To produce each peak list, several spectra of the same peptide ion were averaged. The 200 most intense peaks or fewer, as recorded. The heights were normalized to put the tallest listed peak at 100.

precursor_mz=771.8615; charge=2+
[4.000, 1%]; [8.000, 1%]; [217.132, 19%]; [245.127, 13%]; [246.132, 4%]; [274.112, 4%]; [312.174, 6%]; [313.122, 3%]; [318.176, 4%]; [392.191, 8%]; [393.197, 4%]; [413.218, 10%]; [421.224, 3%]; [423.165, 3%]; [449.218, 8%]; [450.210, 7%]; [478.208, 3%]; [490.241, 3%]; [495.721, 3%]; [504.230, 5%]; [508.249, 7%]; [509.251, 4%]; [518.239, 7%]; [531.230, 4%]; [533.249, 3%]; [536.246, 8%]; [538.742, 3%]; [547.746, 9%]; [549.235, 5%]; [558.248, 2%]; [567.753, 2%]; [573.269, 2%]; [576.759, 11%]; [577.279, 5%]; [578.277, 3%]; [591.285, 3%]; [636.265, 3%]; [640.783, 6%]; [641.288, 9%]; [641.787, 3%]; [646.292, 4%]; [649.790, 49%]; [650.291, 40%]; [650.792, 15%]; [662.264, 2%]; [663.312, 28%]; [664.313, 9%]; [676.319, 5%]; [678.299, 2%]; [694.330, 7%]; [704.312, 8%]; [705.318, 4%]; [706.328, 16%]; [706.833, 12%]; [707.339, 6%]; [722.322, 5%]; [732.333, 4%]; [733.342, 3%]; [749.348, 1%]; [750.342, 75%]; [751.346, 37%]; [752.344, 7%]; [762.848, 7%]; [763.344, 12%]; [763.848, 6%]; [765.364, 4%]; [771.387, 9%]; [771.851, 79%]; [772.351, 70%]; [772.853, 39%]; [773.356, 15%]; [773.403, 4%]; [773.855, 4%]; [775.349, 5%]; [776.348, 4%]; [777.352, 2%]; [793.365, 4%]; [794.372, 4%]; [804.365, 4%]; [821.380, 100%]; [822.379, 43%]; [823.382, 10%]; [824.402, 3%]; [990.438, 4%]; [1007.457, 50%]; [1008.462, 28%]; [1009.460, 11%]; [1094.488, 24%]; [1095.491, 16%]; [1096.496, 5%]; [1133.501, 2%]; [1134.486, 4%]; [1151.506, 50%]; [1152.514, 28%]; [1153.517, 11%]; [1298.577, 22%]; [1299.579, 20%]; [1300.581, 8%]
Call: MLFGSWASSYTHR, very strong
PTMs: none
Explained intensity: 92%
Cleavages seen: 10 of 12
Labelled peaks: 217.132 a2+ | 245.127 b2+ | 246.132 b2+ iso1 | 274.112 internal-SW | 312.174 y2+ | 318.176 internal-LFG | 392.191 b3+ | 393.197 b3+ iso1 | 413.218 y3+ | 421.224 a4+ | 449.218 b4+ | 478.208 internal-FGSW | 495.721 y8-NH3++ | 504.230 y8++ | 508.249 a5+ | 509.251 a5+ iso1 | 518.239 b5-H2O+ | 536.246 b5+ | 538.742 y9-H2O++ | 547.746 y9++ | 640.783 y11-H2O++ | 641.288 y11-H2O++ iso1 | 641.787 y11-H2O++ iso2 | 646.292 y5-NH3+ | 649.790 y11++ | 650.291 y11++ iso1 | 650.792 y11++ iso2 | 663.312 y5+ | 664.313 y5+ iso1 | 694.330 a6+ | 704.312 b6-H2O+ | 705.318 b6-H2O+ iso1 | 706.328 y12++ | 706.833 y12++ iso1 | 707.339 y12++ iso2 | 722.322 b6+ | 732.333 y6-H2O+ | 733.342 y6-H2O+ iso1 | 750.342 y6+ | 751.346 y6+ iso1 | 752.344 y6+ iso2 | 762.848 precursor-H2O++ | 763.344 precursor-NH3++ | 763.848 precursor-NH3++ iso1 | 765.364 a7+ | 771.851 precursor++ | 772.351 precursor++ iso1 | 772.853 precursor++ iso2 | 773.356 precursor++ iso3 | 775.349 b7-H2O+ | 776.348 b7-H2O+ iso1 | 777.352 b7-H2O+ iso2 | 793.365 b7+ | 821.380 y7+ | 822.379 y7+ iso1 | 823.382 y7+ iso2 | 990.438 y8-NH3+ | 1007.457 y8+ | 1008.462 y8+ iso1 | 1009.460 y8+ iso2 | 1094.488 y9+ | 1095.491 y9+ iso1 | 1096.496 y9+ iso2 | 1133.501 y10-H2O+ | 1134.486 y10-NH3+ | 1151.506 y10+ | 1152.514 y10+ iso1 | 1153.517 y10+ iso2 | 1298.577 y11+ | 1299.579 y11+ iso1 | 1300.581 y11+ iso2

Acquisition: The sample was taken from Zea mays. MS2 fragmentation method: CID.